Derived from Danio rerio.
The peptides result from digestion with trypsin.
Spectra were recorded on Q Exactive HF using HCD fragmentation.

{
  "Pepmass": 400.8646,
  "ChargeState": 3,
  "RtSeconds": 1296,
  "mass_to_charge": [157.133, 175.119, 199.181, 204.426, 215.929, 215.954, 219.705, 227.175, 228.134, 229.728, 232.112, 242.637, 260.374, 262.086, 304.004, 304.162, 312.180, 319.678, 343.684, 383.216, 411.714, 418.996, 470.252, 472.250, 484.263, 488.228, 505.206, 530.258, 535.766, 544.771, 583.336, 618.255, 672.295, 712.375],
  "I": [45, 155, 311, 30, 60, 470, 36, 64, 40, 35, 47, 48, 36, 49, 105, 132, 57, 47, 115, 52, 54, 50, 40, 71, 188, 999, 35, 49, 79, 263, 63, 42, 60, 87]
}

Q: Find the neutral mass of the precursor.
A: That works out to 1199.572 Da: (m/z − 1.00728) × 3.

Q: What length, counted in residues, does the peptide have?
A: Residues: 10.

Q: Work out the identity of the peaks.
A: y(1) 175.12, y(2) 312.18, y(3) 383.22, y(4) 484.26, y(4)(2+) 242.64, y(5) 583.34, y(6) 712.38, y(8)(2+) 470.25, b(2) 262.09, b(5) 618.26, y(7)-H2O(2+) 411.71

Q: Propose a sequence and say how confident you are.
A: TC[+57.0215]VQEVTAHR
Confidence in the match: near certain, 99%

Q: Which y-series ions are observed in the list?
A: y1, y2, y3, y4, y5, y6 and y8.

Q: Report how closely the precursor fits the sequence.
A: The computed m/z is 400.8645; the error is therefore +0.2 ppm.

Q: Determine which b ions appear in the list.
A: b2 and b5.